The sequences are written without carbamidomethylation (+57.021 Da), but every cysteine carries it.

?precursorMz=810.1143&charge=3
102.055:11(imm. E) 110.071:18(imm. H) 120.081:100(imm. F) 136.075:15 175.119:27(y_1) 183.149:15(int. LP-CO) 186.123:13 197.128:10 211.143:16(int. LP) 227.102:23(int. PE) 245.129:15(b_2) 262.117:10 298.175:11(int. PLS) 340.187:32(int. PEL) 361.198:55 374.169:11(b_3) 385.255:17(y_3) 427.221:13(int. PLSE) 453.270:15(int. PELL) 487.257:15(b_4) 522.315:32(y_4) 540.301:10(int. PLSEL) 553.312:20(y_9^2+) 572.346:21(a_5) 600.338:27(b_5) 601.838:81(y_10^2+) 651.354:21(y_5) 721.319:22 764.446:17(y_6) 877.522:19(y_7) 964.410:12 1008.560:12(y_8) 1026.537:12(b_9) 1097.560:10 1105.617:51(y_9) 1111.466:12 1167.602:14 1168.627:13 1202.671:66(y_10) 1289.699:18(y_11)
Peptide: FPELLPLSELSPPMLIEHPLR (0.99)
Elemental formula: C114H182N26O30S | Calculated monoisotopic mass: 2427.3236 Da | Precursor error: -1.0 ppm

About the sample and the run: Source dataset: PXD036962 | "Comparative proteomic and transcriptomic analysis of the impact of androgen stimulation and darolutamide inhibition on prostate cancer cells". Sample from Homo sapiens. Experimental condition: strain: VCaP; material: prostate cancer cell line. Proteolysis: trypsin. Setup: Q Exactive Plus, HCD.